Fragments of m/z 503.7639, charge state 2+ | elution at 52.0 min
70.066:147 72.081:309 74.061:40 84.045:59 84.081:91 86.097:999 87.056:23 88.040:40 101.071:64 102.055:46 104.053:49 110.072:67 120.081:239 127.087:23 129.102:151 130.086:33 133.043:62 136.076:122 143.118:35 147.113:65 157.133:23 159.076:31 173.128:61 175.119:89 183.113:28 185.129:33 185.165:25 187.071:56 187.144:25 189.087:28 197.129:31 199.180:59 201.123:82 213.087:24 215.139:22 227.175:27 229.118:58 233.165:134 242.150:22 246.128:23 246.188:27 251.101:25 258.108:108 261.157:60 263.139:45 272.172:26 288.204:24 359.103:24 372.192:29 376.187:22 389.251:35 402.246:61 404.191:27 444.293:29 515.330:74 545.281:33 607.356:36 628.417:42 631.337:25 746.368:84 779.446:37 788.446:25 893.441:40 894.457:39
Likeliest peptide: LFDLQENK, low
Precursor neutral mass: 1005.513 Da
Peak labels: 86.097 = Imm-L/I, 120.081 = Imm-F, 129.102 = y1-H2O, 233.165 = a2, 84.081 = Imm-K-NH3, 746.368 = b6, 147.113 = y1, 101.071 = Imm-Q, 261.157 = b2, 84.045 = Imm-E-H2O, 102.055 = Imm-E, 893.441 = y7, 88.040 = Imm-D, 130.086 = y1-NH3, 372.192 = y3-H2O, 631.337 = y5, 87.056 = Imm-N, 376.187 = b3

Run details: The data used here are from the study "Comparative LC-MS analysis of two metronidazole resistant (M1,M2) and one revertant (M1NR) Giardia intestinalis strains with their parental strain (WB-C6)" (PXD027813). Source organism: Giardia lamblia ATCC 50803. Experimental condition: material: trophozoite cells; medium: TYI-S-33; strain: WB-C6; genotype: parental, metronidazole sensitive. The digestion used trypsin. MS/MS on Q Exactive Plus, fragmentation by HCD.